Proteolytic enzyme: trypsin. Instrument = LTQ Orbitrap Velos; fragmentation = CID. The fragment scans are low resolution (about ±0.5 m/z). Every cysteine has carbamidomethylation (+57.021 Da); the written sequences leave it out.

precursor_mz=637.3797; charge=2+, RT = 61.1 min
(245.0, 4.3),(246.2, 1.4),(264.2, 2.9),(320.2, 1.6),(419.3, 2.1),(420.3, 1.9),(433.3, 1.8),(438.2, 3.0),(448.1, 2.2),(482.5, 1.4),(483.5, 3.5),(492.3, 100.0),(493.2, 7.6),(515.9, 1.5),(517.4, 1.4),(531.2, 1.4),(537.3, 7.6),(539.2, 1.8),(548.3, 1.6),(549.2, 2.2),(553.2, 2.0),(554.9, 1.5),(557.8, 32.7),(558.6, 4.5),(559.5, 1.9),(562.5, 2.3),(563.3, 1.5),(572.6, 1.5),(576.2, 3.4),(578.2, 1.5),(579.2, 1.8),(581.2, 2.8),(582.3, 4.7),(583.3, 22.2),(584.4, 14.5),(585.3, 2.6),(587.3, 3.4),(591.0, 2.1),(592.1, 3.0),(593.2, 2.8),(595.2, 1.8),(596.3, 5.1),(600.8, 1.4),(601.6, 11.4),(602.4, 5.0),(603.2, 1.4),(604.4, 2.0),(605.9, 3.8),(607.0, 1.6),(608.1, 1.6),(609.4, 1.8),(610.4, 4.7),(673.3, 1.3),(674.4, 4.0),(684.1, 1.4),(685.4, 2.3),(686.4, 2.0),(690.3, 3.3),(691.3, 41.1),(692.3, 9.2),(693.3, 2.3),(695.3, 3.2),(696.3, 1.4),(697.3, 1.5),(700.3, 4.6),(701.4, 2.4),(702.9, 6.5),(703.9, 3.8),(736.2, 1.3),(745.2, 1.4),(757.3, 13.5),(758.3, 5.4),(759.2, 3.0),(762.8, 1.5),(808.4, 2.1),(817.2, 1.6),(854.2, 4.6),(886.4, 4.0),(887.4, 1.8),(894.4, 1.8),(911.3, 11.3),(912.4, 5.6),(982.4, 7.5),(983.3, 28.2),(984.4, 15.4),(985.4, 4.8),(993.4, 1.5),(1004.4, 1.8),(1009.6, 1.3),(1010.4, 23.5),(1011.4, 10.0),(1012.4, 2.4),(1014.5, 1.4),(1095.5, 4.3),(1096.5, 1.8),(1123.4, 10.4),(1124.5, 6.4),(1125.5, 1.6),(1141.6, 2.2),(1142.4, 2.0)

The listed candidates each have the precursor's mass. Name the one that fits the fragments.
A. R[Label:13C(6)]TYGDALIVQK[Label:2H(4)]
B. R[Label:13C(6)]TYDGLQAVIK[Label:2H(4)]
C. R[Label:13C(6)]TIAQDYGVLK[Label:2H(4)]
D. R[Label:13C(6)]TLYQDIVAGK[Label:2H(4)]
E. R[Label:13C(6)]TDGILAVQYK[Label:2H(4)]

C (R[Label:13C(6)]TIAQDYGVLK[Label:2H(4)]). The b and y ion matches total 5 for A, 6 for B, 11 for C, 6 for D and 7 for E.

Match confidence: 98%
Labelled peaks:
691.3	b6
1010.4	b9 or y9
583.3	y5
911.3	b8
1123.4	b10
692.3	b6+i
982.4	a9
1124.5	b10+i
912.4	b8+i
1095.5	a10
576.2	b5
448.1	b4
808.4	y7-H2O